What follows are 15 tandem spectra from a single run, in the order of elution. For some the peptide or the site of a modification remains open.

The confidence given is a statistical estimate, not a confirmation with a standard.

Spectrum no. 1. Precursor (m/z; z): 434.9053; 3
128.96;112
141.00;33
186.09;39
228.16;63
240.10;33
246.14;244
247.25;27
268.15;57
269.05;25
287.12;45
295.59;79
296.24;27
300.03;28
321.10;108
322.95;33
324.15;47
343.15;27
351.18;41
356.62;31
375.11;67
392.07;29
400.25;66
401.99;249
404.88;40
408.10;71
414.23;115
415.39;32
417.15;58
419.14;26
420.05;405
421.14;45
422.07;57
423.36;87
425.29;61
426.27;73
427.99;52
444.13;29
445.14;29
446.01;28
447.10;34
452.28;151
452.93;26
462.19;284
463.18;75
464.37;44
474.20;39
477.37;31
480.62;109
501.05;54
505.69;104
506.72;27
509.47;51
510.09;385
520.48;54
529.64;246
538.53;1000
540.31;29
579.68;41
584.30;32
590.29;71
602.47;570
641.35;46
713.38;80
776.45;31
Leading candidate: VKDALE(cam)KSEAR
Posterior probability: 30%
Next best: VKD(cam)ALEKSEAR [20%]; VK(cam)DALEKSEAR [15%]; (cam)-VKDALEKSEAR [5%]; anything else [30%]
Peak identities for the first candidate:
| m/z | ion |
|---|---|
| 246.14 | y2 |
| 321.10 | y8+++ |
| 343.15 | b3 |
| 375.11 | y3 |
| 401.99 | y10+++ |
| 414.23 | b4 |
| 415.39 | b4 isotope |
| 462.19 | y4 |
| 463.18 | y4 isotope |
| 480.62 | y8++ |
| 538.53 | y9++ |
| 590.29 | y5 |
| 602.47 | y10++ |
| 713.38 | b6 |
| 776.45 | y6 |

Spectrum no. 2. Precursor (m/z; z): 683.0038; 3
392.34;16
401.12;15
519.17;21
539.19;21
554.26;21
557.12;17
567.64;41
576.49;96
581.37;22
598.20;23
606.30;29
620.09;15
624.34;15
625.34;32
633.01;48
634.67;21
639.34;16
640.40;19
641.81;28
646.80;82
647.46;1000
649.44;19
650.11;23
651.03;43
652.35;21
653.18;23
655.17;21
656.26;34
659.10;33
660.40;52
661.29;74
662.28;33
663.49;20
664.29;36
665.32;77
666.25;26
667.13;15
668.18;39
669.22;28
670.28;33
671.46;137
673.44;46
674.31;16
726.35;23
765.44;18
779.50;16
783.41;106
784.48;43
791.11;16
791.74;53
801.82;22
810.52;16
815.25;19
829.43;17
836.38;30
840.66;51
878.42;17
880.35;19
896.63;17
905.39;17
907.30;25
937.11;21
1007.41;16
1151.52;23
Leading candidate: (cam)-AGSRYEDSNNLGTSHLLR
Posterior probability: 35%
Next best: AGSRYED(cam)SNNLGTSHLLR [20%]; AGSRYE(cam)DSNNLGTSHLLR [5%]; anything else [40%]
Peak identities for the first candidate:
| m/z | ion |
|---|---|
| 519.17 | b9++ |
| 576.49 | b10++ |
| 606.30 | y11++ |
| 625.34 | y5 |
| 661.29 | b12++ |
| 726.35 | y6 |
| 783.41 | y7 |
| 784.48 | y7 isotope |
| 836.38 | b7 |
| 937.11 | b17++ |
| 1151.52 | b10 |

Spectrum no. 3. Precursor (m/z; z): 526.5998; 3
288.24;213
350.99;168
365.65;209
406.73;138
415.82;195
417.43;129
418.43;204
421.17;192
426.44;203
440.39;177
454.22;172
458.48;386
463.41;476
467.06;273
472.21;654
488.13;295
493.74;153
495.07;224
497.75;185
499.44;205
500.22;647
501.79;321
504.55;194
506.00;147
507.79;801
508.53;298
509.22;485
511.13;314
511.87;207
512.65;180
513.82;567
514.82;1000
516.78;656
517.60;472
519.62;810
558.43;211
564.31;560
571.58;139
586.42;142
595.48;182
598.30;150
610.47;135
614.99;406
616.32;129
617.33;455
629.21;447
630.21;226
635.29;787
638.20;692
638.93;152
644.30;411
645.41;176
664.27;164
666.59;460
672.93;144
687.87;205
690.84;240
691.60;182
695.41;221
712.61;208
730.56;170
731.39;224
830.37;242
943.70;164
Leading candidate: SKQLEDELATM(cam)QK
Posterior probability: 55%
Next best: SKQLEDELATMQK(cam) [15%]; anything else [30%]
Peak identities for the first candidate:
| m/z | ion |
|---|---|
| 415.82 | b7++ |
| 463.41 | y3 |
| 472.21 | b8++ |
| 507.79 | b9++ |
| 558.43 | b10++ |
| 564.31 | y4 |
| 586.42 | b5 |
| 635.29 | y5 |
| 830.37 | b7 |

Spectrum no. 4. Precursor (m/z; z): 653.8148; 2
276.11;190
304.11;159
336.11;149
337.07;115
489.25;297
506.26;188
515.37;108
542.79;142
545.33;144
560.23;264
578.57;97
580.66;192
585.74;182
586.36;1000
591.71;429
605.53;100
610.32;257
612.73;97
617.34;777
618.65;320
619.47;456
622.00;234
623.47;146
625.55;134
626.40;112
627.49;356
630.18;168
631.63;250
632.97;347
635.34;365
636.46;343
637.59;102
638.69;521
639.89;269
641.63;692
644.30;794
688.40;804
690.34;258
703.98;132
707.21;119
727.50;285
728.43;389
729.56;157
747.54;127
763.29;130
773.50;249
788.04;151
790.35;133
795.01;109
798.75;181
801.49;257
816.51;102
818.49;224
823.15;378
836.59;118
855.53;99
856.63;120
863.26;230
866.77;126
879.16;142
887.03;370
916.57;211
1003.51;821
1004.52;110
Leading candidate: (cam)-M(ox)VSDIAGAWQR
Posterior probability: 70%
Next best: anything else [30%]
Peak identities:
| m/z | ion |
|---|---|
| 276.11 | a2 |
| 304.11 | b2 |
| 489.25 | y3 |
| 506.26 | b4 |
| 560.23 | y4 |
| 617.34 | y5 |
| 688.40 | y6 |
| 690.34 | b6 |
| 801.49 | y7 |
| 818.49 | b8 |
| 916.57 | y8 |
| 1003.51 | y9 |

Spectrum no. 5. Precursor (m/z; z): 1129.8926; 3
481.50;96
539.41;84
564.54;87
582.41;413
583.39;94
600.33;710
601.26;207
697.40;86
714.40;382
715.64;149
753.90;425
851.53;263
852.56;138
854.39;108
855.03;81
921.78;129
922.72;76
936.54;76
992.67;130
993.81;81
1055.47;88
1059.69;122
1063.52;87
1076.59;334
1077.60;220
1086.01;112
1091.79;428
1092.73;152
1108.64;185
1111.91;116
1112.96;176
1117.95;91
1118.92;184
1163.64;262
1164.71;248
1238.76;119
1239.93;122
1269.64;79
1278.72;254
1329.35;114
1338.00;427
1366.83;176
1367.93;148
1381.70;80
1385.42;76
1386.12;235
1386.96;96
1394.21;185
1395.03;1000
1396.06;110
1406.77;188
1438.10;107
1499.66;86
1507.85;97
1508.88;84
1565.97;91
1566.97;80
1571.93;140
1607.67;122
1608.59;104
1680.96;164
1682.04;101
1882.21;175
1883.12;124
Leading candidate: RLLGPQNAAAVFQAQN(deam)SDVQDSPQHNPEQAR
Posterior probability: 60%
Next best: RLLGPQNAAAVFQAQ(deam)NSDVQDSPQHNPEQAR [10%]; RLLGPQNAAAVFQAQNSDVQ(deam)DSPQHNPEQAR [10%]; anything else [20%]
Peak identities for the first candidate:
| m/z | ion |
|---|---|
| 582.41 | y10++ or y5-H2O |
| 600.33 | y5 |
| 601.26 | y5 isotope |
| 697.40 | y6-NH3 |
| 714.40 | y6 |
| 851.53 | y7 |
| 852.56 | y7 isotope |
| 854.39 | y15++ |
| 992.67 | b10 |
| 993.81 | b10 isotope |
| 1055.47 | b20++ |
| 1076.59 | y9 |
| 1077.60 | y9 isotope |
| 1091.79 | b11 |
| 1092.73 | b11 isotope |
| 1163.64 | y10 |
| 1238.76 | b12 |
| 1269.64 | y23++ |
| 1278.72 | y11 |
| 1338.00 | b25++ |
| 1366.83 | b13 |
| 1367.93 | b13 isotope |
| 1395.03 | b26++ |
| 1406.77 | y12 |
| 1507.85 | b28++ |
| 1565.97 | b15 |
| 1566.97 | b15 isotope |
| 1571.93 | b29++ |
| 1607.67 | b30++ or y30-H2O++ |
| 1680.96 | b16 |
| 1682.04 | b16 isotope |

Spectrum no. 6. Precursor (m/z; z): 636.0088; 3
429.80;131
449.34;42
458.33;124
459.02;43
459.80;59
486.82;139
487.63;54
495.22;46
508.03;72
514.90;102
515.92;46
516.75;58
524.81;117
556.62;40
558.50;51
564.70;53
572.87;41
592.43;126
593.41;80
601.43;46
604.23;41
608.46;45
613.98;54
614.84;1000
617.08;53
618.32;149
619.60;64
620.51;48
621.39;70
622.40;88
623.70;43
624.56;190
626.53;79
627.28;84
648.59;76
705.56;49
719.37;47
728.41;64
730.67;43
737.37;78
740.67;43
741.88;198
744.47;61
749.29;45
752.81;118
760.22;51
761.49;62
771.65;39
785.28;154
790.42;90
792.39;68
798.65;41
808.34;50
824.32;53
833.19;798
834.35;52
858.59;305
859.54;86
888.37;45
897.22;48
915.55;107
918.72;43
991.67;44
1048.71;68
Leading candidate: LQGGK(cam)DFNMPLTISSLK
Posterior probability: 45%
Next best: LQGGKD(cam)FNMPLTISSLK [15%]; (cam)-LQGGKDFNMPLTISSLK [5%]; LQGGKDFNM(cam)PLTISSLK [5%]; anything else [30%]
Peak identities for the first candidate:
| m/z | ion |
|---|---|
| 429.80 | y8++ |
| 524.81 | b9++ |
| 761.49 | y7 |
| 785.28 | b7-H2O |
| 833.19 | y15++ |
| 858.59 | y8 |
| 859.54 | y8 isotope |

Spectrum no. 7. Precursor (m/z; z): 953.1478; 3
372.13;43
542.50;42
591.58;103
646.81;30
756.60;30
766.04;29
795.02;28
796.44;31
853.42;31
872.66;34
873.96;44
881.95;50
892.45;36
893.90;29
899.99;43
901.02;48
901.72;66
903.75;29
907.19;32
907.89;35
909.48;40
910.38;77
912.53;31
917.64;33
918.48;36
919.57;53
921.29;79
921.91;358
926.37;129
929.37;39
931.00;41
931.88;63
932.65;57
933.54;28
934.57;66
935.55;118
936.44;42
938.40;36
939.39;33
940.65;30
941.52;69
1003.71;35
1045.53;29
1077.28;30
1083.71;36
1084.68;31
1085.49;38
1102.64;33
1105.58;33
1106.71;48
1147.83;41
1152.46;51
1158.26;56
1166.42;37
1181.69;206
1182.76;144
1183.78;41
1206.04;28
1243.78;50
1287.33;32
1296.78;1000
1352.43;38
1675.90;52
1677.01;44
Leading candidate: HQPYQLNASLFTFQ(deam)PPDSKDGLPQK
Posterior probability: 35%
Next best: HQPYQLN(deam)ASLFTFQPPDSKDGLPQK [25%]; HQPYQLNASLFTFQPPDSKDGLPQK picked at isotope +1 [20%]; HQPYQ(deam)LNASLFTFQPPDSKDGLPQK [5%]; anything else [15%]
Peak identities for the first candidate:
| m/z | ion |
|---|---|
| 542.50 | y5 |
| 591.58 | y11++ |
| 872.66 | y8 |
| 934.57 | b8-H2O |
| 935.55 | b8-NH3 |
| 936.44 | b8-NH3 isotope |
| 1102.64 | y20++ |
| 1181.69 | y11 |
| 1182.76 | y11 isotope |
| 1243.78 | b22++ |
| 1296.78 | y23++ |

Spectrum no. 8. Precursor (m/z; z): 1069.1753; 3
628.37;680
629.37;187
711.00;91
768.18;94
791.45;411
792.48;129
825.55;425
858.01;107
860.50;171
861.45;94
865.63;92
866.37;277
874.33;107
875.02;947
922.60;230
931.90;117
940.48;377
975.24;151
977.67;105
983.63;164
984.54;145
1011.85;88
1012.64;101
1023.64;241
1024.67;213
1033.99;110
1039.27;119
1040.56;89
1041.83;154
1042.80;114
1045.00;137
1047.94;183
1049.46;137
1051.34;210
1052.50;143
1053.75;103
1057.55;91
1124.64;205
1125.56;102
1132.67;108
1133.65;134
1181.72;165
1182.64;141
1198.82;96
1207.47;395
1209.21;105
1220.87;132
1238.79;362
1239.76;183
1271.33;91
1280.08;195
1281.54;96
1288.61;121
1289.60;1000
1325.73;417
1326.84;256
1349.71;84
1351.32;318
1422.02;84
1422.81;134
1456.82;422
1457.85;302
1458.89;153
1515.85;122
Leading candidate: C(cam)DVDIRKDLYANTVLSC(cam)GTTMYPGIADR picked at isotope +1
Posterior probability: 90%
Next best: none in contention
Peak identities:
| m/z | ion |
|---|---|
| 628.37 | y6 |
| 629.37 | y6 isotope |
| 791.45 | y7 |
| 792.48 | y7 isotope |
| 922.60 | y8 |
| 1012.64 | b17++ |
| 1023.64 | y9 |
| 1124.64 | y10 |
| 1125.56 | y10 isotope |
| 1181.72 | y11 |
| 1182.64 | y11 isotope |
| 1198.82 | b21-H2O++ |
| 1207.47 | b21++ |
| 1349.71 | b11 |
| 1422.81 | b25++ |
| 1515.85 | b27++ |

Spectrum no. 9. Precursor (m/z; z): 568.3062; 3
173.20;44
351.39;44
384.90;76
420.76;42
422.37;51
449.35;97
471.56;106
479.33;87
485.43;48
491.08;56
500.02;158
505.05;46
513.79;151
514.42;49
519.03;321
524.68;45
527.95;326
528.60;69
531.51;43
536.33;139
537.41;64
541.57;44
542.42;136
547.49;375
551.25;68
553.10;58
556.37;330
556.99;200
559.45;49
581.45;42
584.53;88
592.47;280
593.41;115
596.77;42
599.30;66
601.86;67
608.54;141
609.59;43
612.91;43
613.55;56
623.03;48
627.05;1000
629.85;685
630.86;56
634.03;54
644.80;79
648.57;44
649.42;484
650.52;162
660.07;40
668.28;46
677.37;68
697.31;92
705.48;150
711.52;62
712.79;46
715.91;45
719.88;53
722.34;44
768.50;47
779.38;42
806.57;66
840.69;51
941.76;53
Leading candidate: (cam)-LKGADPEETILNAFK
Posterior probability: 40%
Next best: LK(cam)GADPEETILNAFK [25%]; LKGAD(cam)PEETILNAFK [5%]; anything else [30%]
Peak identities for the first candidate:
| m/z | ion |
|---|---|
| 384.90 | b7++ |
| 449.35 | b8++ |
| 479.33 | y4 |
| 500.02 | b9++ |
| 542.42 | b5 |
| 547.49 | b10-H2O++ |
| 556.37 | b10++ |
| 581.45 | y10++ |
| 592.47 | y5 |
| 593.41 | y5 isotope |
| 612.91 | b11++ |
| 705.48 | y6 or b13++ |
| 768.50 | b7 |
| 806.57 | y7 |

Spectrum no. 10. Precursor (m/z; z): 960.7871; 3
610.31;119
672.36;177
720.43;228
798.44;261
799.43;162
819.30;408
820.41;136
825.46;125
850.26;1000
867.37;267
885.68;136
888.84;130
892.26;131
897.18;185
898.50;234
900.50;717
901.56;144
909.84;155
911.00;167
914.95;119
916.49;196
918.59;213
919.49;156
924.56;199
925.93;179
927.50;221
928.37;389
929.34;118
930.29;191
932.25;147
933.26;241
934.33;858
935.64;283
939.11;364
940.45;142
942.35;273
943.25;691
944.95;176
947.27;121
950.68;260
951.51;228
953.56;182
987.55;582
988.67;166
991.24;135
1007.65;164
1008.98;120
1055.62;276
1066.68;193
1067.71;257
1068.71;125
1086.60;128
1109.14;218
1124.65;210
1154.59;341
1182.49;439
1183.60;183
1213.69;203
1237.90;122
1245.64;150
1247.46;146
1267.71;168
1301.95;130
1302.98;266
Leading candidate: SVTS(ph)PISDFPAPPPYSAVSPPPEAFSR
Posterior probability: 60%
Next best: S(ph)VTSPISDFPAPPPYSAVSPPPEAFSR [15%]; SVTSPIS(ph)DFPAPPPYSAVSPPPEAFSR [5%]; anything else [20%]
Peak identities for the first candidate:
| m/z | ion |
|---|---|
| 819.30 | b15++ |
| 850.26 | y16++ |
| 867.37 | b8 |
| 885.68 | y17++ |
| 900.50 | y8 |
| 901.56 | y8 isotope |
| 916.49 | b9-H3PO4 |
| 928.37 | precursor-H3PO4+++ |
| 934.33 | y18++ |
| 987.55 | y9 |
| 988.67 | y9 isotope |
| 1007.65 | y19++ |
| 1086.60 | y10 |
| 1182.49 | b11 |
| 1183.60 | b11 isotope |
| 1213.69 | y23++ |

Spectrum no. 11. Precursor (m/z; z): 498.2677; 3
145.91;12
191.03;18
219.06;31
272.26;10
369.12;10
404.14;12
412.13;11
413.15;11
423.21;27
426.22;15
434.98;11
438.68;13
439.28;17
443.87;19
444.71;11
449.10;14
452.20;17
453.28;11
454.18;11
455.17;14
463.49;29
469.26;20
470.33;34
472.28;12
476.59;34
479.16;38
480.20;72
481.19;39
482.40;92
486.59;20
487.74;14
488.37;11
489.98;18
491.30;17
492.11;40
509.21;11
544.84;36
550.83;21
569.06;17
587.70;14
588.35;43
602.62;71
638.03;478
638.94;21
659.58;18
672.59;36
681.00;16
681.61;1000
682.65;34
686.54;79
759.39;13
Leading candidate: MSADAMLK(cam)ALLGSK
Posterior probability: 55%
Next best: MSADAM(cam)LKALLGSK [15%]; anything else [30%]
Peak identities for the first candidate:
| m/z | ion |
|---|---|
| 219.06 | b2 |
| 544.84 | y10++ |
| 588.35 | y6 |
| 602.62 | y11++ |
| 638.03 | y12++ |
| 681.61 | y13++ |

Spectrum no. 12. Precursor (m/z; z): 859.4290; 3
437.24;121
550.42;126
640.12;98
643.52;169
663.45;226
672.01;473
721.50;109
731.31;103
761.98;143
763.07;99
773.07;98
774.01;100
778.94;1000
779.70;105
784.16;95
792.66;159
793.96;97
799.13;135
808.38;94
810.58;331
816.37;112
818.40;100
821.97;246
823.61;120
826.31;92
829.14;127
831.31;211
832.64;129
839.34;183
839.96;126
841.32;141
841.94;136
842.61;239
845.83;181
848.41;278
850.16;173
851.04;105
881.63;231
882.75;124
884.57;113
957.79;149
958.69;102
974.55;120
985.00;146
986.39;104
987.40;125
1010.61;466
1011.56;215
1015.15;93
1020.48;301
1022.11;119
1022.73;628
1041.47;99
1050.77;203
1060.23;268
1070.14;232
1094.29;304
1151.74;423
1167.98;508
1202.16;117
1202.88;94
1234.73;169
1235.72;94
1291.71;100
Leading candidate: IEFSKEQQEDFK(cam)EAFLLFDR
Posterior probability: 30%
Next best: IEFSKEQQE(cam)DFKEAFLLFDR [15%]; IEFSKEQQED(cam)FKEAFLLFDR [15%]; IEFSKE(cam)QQEDFKEAFLLFDR [10%]; anything else [30%]
Peak identities for the first candidate:
| m/z | ion |
|---|---|
| 437.24 | y3 |
| 550.42 | y4 |
| 663.45 | y5 |
| 672.01 | y10++ |
| 778.94 | y18+++ |
| 784.16 | b12++ |
| 793.96 | y12++ |
| 810.58 | y6 |
| 881.63 | y7 |
| 882.75 | y7 isotope |
| 957.79 | b15++ |
| 1010.61 | y8 |
| 1011.56 | y8 isotope |
| 1050.77 | y16++ |
| 1094.29 | y17++ |
| 1167.98 | y18++ |
| 1234.73 | b10 |
| 1235.72 | b10 isotope |

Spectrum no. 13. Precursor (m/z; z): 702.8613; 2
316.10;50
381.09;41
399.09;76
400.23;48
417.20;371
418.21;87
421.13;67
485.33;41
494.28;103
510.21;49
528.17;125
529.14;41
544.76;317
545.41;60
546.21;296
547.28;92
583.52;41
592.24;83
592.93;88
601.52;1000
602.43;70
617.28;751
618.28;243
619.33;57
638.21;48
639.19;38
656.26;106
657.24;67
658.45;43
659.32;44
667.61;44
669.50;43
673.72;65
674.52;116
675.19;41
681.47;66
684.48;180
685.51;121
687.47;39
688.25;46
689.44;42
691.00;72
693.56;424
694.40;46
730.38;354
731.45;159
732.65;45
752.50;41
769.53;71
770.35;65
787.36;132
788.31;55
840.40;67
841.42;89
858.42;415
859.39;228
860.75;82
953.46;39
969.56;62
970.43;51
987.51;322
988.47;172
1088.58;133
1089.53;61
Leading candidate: MDELGAGIAQSRR picked at isotope +1
Posterior probability: 50%
Next best: MDELGAGIAQ(deam)SRR [15%]; anything else [35%]
Peak identities for the first candidate:
| m/z | ion |
|---|---|
| 418.21 | y3 |
| 528.17 | b5-H2O |
| 529.14 | b5-H2O isotope |
| 546.21 | b5 or y4 |
| 617.28 | y5 |
| 618.28 | y5 isotope |
| 656.26 | b7-H2O |
| 693.56 | precursor-H2O++ |
| 730.38 | y6 |
| 731.45 | y6 isotope |
| 787.36 | b8 or y7 |
| 841.42 | y8-NH3 |
| 858.42 | y8 |
| 859.39 | y8 isotope |

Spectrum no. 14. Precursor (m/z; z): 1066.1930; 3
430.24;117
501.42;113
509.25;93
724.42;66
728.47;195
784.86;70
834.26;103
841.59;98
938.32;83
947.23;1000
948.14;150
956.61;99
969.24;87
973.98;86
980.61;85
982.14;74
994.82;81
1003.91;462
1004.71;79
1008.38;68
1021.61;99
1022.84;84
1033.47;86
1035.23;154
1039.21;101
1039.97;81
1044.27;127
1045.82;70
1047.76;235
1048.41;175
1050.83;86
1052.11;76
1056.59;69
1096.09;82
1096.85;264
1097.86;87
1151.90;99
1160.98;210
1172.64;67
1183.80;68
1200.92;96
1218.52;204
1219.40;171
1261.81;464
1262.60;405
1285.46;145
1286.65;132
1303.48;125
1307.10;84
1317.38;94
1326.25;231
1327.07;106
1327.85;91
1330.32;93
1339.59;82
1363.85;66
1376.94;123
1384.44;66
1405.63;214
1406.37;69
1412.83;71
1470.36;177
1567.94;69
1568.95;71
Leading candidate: EQEGTESDEGQLPQVLEELKDLQVAPGTR picked at isotope +1
Posterior probability: 85%
Next best: EQEGTESDEGQLPQ(deam)VLEELKDLQVAPGTR [5%]
Peak identities for the first candidate:
| m/z | ion |
|---|---|
| 430.24 | y4 |
| 501.42 | y5 |
| 728.47 | y7 |
| 784.86 | y14++ |
| 841.59 | y8 |
| 947.23 | y17++ |
| 956.61 | y9 |
| 994.82 | y18-H2O++ |
| 1003.91 | y18++ |
| 1047.76 | b19-H2O++ |
| 1056.59 | b19++ |
| 1096.09 | y20++ |
| 1160.98 | y21++ |
| 1172.64 | b11-H2O |
| 1218.52 | y22++ |
| 1261.81 | y23++ |
| 1285.46 | b12-H2O |
| 1286.65 | b12-H2O isotope |
| 1303.48 | b12 |
| 1317.38 | y24-H2O++ |
| 1326.25 | y24++ |
| 1376.94 | y25++ |
| 1405.63 | y26++ |

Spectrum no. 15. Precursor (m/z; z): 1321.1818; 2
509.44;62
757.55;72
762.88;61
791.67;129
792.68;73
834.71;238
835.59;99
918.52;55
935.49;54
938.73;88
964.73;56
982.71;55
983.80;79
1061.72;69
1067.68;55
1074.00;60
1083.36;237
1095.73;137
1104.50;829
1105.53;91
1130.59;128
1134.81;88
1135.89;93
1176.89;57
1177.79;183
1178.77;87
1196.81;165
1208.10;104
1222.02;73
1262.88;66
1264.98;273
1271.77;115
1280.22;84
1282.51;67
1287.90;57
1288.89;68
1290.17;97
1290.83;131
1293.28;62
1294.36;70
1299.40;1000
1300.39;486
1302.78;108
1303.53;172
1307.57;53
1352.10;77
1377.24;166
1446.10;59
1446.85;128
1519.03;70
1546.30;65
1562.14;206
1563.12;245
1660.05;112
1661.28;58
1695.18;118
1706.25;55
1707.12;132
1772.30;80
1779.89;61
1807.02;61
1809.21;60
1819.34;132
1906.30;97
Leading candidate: TFGGAPGFSLGSPLSSPVFPRAGFGTK picked at isotope +2
Posterior probability: 60%
Next best: LGVTSVSKDSVSLSWLKPEHDGGSR [15%]; anything else [25%]
Peak identities for the first candidate:
| m/z | ion |
|---|---|
| 509.44 | y5 |
| 918.52 | b10-NH3 |
| 935.49 | b10 |
| 1176.89 | y11 |
| 1271.77 | b14-H2O |
| 1446.85 | y14-NH3 |
| 1660.05 | b18 |
| 1807.02 | b19 |

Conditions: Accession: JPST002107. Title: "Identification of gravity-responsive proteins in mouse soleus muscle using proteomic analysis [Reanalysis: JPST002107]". Derived from Mus musculus. Enzyme: trypsin. Fragmentation by CID; spectra measured on LTQ Orbitrap Elite. Fragment m/z values are accurate only to about 0.5.